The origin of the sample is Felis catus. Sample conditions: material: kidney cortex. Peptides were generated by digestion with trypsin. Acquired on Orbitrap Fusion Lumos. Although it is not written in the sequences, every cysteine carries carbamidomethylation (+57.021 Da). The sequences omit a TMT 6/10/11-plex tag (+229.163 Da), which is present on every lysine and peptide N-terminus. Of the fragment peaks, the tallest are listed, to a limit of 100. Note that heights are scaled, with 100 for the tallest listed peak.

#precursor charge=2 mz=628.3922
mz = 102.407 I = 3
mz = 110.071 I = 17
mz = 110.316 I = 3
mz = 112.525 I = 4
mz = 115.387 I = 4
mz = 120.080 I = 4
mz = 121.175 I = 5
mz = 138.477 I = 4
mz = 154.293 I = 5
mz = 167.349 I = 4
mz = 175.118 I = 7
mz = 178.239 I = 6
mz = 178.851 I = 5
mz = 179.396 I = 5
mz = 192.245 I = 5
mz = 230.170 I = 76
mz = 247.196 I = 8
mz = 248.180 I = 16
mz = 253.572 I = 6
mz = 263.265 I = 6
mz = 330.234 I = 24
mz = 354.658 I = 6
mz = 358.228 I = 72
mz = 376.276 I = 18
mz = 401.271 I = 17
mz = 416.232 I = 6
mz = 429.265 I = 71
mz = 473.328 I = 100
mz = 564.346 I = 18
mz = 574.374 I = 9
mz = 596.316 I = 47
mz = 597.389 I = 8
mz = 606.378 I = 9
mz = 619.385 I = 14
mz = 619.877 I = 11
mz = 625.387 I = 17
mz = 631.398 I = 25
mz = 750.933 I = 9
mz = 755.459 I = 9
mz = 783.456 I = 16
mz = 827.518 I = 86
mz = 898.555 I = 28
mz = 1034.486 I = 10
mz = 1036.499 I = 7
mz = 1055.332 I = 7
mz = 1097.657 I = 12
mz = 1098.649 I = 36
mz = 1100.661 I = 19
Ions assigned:
- whole tag, 230.170
- a1, 330.234
- b1, 358.228
- y1, 376.276
- a2, 401.271
- b2, 429.265
- y2, 473.328
- y3, 574.374
- a4, 597.389
- p-H2O++, 619.385
- p-NH3++, 619.877
- b4, 625.387
- y4, 631.398
- a6, 755.459
- b6, 783.456
- y6, 827.518
- y7, 898.555
Sequence: QAPVGTPK - 0.99
Mods: only the fixed ones
Calculated monoisotopic mass: 1254.7702 Da
Mass error: -0.3 ppm
Intensity explained: 67%
Backbone bonds with an ion: 6 of 7
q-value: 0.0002
Protein match: Paralemmin-1 (PALM, A0ABI8A3Z7)
Protein's organism: Felis catus
Precursor neutral mass: 1254.770 Da
Residues the ladder does not order: P3-V4